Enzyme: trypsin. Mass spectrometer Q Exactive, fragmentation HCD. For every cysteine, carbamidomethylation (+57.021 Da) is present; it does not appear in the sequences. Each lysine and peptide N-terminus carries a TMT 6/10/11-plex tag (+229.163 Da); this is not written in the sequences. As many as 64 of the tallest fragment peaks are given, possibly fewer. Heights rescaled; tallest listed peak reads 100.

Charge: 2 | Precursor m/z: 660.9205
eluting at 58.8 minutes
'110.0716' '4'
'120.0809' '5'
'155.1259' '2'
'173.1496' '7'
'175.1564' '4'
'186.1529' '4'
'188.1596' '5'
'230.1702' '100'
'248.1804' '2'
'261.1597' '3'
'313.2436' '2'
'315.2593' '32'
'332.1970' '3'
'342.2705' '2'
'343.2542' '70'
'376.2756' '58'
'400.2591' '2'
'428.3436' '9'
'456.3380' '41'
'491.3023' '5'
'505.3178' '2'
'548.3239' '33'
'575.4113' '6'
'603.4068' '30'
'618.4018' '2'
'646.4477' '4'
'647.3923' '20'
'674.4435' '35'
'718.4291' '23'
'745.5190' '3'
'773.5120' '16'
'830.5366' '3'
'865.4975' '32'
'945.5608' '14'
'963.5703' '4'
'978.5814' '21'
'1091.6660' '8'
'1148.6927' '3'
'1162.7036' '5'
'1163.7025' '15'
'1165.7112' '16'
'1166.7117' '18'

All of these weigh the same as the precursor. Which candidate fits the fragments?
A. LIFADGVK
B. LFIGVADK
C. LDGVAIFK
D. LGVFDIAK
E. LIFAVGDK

The answer is E. Matched b and y ions stand at 10 for A, 8 for B, 4 for C, 4 for D and 14 for E.

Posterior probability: 99%
Peak identities: 230.1702 cleaved tag, 343.2542 b(1), 376.2756 y(1), 456.3380 b(2), 674.4435 b(4), 548.3239 y(3), 865.4975 y(6), 315.2593 a(1), 603.4068 b(3), 718.4291 y(5), 978.5814 y(7), 647.3923 y(4), 773.5120 b(5), 945.5608 b(7), 428.3436 a(2), 575.4113 a(3), 491.3023 y(2), 120.0809 F immonium, 646.4477 a(4), 830.5366 b(6), 745.5190 a(5), 261.1597 internal IF, 332.1970 internal IFA